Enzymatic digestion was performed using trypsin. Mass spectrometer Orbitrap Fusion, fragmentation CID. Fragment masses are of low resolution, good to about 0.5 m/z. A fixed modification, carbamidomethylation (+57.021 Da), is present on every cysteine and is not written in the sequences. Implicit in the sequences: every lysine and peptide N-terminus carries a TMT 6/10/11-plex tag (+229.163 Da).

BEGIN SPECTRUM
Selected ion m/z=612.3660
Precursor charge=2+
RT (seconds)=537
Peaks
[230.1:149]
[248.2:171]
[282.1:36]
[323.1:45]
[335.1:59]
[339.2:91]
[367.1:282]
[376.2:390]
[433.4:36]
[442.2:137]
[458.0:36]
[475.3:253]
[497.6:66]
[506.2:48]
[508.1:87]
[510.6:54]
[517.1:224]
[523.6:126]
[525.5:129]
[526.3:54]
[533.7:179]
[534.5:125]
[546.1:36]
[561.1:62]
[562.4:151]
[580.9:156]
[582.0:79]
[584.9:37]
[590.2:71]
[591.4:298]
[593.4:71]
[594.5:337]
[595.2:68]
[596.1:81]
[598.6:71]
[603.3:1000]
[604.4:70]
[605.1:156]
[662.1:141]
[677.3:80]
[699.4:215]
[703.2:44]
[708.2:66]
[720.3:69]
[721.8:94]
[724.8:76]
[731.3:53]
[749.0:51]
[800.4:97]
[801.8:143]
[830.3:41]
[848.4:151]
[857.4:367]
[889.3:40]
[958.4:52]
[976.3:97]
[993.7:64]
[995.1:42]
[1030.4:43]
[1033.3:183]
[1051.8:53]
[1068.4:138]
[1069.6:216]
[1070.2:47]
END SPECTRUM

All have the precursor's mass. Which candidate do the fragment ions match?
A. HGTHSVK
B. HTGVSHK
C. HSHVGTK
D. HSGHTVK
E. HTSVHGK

A = HGTHSVK. Ion types: b and y; matched: 11 for A, 6 for B, 6 for C, 6 for D and 6 for E.

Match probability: 99%
Assignments:
376.2: y1 +K
475.3: y2 +V
562.4: y3 +S
699.4: y4 +H
800.4: y5 +T
857.4: y6 +G
367.1: b1 +H
848.4: b6
731.3: b5-H2O
830.3: b6-H2O
339.2: a1
603.3: precursor-H2O 2+